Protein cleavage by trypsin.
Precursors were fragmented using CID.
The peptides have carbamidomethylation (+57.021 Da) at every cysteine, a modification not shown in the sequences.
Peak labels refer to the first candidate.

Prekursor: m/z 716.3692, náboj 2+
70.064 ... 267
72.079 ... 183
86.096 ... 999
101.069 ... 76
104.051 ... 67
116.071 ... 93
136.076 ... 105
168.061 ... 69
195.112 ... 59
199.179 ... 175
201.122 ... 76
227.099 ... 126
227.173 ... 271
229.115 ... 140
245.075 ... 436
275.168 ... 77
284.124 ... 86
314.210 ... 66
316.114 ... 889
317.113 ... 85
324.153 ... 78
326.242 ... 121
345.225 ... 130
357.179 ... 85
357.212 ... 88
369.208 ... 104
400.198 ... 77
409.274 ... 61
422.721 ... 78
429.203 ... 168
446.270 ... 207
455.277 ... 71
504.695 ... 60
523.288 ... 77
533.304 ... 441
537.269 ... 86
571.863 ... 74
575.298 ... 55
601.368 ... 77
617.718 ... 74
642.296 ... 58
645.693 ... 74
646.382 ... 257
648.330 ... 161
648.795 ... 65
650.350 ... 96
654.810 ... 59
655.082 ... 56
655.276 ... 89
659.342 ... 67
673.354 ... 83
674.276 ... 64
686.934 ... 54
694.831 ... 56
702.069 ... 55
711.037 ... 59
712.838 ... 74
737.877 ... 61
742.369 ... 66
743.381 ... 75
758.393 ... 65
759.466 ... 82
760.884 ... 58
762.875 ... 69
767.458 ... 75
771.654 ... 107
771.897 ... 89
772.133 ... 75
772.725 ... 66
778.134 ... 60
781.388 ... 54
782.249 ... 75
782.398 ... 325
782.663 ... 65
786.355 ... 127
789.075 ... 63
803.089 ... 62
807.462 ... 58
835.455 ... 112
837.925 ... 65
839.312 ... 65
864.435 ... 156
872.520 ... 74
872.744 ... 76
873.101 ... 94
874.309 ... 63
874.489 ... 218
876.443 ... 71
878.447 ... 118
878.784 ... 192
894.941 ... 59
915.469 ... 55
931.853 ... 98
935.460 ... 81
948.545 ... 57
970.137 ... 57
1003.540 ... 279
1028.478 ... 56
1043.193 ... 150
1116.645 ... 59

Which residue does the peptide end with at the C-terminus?
Arginine, R.

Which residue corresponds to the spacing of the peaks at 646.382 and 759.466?
Subtraction gives 113.084, which matches the residue mass of leucine or isoleucine (L/I) (113.084).

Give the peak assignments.
86.10: imm(L/I)
316.11: b3
533.30: y5
245.08: b2
1003.54: y9
646.38: y6
874.49: y8
446.27: y4
429.20: b4
345.23: y3
786.36: b7
650.35: y12-NH3++
759.47: y7
1116.65: y10

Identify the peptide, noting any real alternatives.
DEAIEDLLSTGIR, 99%

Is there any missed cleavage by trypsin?
There are none.

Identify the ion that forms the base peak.
The annotation at m/z 86.096 is imm(L/I), which stands for the immonium ion of leucine or isoleucine.

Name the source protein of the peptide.
Cell surface protein (csg2, I3R4T3), residues 29 to 41.

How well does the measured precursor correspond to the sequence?
A theoretical m/z of 716.3699 puts the error at -1.0 ppm.